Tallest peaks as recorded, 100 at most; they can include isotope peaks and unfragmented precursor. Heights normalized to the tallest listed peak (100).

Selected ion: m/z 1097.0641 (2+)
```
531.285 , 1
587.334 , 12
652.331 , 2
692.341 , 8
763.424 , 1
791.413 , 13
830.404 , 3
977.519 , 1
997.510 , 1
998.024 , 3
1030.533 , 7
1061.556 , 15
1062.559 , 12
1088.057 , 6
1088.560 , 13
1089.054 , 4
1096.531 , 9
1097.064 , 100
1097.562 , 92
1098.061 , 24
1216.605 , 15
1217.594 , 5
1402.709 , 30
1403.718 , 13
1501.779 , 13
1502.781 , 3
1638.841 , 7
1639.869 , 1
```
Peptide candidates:
1. AQGQGLHVSVWTVNEPALMR (confidence 90%)
Chemical formula: C96H153N29O28S; Share of listed intensity explained: 92%; Bond coverage: 9 of 19; Protein match: Glycerophosphoryl diester phosphodiesterase (ugpQ, Q88KY7); Species: Pseudomonas putida; Residues the ladder does not order: G3-L6, S9-V10, T12-V13, N14-E15, P16-R20
Peaks accounted for: [(1097.064, "prec++"), (1097.562, "prec++ 13C"), (1402.709, "y12"), (1098.061, "prec++ 13C2"), (1061.556, "y19++"), (1216.605, "y10"), (1403.718, "y12 13C"), (1501.779, "y13"), (1088.560, "prec-NH3++"), (791.413, "b8"), (587.334, "y5"), (692.341, "b7"), (1030.533, "y9"), (1638.841, "y14"), (1088.057, "prec-H2O++"), (1089.054, "prec-NH3++ 13C"), (830.404, "y7"), (1502.781, "y13 13C"), (763.424, "a8"), (997.510, "y18++"), (977.519, "b10")]

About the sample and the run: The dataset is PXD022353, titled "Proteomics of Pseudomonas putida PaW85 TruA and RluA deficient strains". The origin of the sample is Pseudomonas putida KT2440. The sample: strain: PaW85 (KT2440 isogenic); material: whole cells; genotype: wild type; medium: M9 glucose + casamino acids; time: mid-log phase. The digest was prepared with trypsin. The instrument in this experiment was LTQ Orbitrap XL.